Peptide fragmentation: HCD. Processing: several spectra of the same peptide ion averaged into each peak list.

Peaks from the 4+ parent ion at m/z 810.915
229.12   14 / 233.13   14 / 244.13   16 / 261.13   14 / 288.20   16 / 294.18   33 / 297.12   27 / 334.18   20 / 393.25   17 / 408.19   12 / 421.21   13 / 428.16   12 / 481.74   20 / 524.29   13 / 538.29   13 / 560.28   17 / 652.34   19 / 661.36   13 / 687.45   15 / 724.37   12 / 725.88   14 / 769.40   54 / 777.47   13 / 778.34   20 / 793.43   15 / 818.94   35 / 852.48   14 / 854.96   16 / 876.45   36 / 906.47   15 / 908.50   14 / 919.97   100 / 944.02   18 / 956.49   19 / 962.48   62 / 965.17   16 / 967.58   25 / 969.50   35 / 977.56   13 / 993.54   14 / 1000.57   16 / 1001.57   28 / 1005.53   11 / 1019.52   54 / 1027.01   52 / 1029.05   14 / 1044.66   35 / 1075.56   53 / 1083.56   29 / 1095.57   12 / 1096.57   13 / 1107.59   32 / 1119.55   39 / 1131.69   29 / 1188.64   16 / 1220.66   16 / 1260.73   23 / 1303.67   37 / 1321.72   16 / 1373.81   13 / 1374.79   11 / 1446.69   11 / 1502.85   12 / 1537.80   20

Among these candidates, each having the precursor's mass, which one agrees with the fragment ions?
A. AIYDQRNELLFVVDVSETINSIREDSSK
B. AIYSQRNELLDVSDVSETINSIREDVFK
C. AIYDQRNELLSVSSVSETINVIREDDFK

Answer: B

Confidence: secure, 99%
Fragment assignments: 229.12 internal-LD, 294.18 y2, 393.25 y3, 481.74 b8^2, 538.29 b9^2, 652.34 b11^2, 661.36 y11^2, 725.88 y12^2, 769.40 y13^2, 793.43 y6, 818.94 y14^2, 876.45 y15^2, 919.97 y16^2, 962.48 b8, 965.17 y25^3, 969.50 y17^2, 993.54 y8, 1019.52 y26^3, 1027.01 y18^2, 1075.56 b9, 1083.56 y19^2, 1107.59 y9, 1188.64 b10, 1303.67 b11, 1321.72 y11, 1537.80 y13